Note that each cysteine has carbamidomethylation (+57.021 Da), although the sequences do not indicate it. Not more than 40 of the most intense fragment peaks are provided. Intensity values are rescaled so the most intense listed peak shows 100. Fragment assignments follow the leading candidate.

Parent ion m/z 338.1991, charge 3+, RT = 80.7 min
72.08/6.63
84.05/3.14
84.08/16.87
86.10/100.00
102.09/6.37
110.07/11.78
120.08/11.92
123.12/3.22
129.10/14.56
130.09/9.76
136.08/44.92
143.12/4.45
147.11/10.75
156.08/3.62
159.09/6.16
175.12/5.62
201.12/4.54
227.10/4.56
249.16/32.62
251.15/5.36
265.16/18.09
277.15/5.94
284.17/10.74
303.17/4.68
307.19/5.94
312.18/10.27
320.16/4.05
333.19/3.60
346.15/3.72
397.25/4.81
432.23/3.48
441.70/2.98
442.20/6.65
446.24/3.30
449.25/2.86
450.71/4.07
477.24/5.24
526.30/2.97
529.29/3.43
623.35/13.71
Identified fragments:
86.10 → immonium L/I
136.08 → immonium Y
249.16 → a2
84.08 → immonium K-NH3
129.10 → y1-H2O
623.35 → y5
110.07 → immonium H
147.11 → y1
284.17 → y2
312.18 → y5^2
130.09 → y1-NH3
277.15 → b2
251.15 → internal IH
477.24 → internal PEIH
397.25 → y3
303.17 → y5-H2O^2
227.10 → internal PE
84.05 → immonium E-H2O
526.30 → y4
Top hit: LYIPEIHK
Match confidence: confident
Other contenders: nothing close
Modified residues: none
Calculated mass: 1011.5753 Da
Mass error: +0.2 ppm
Intensity explained: 73%
Backbone bonds with an ion: 6 of 7
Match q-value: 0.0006
Protein: Integrator complex subunit 7 (ints-7, G5EDW9)
Residues whose order the peaks leave open: L1-Y2

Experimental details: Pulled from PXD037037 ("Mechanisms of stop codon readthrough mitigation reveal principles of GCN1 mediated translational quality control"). Organisms in this study: Caenorhabditis elegans and Homo sapiens. Enzyme used for proteolysis: trypsin. Spectra were recorded on Q Exactive HF using HCD fragmentation.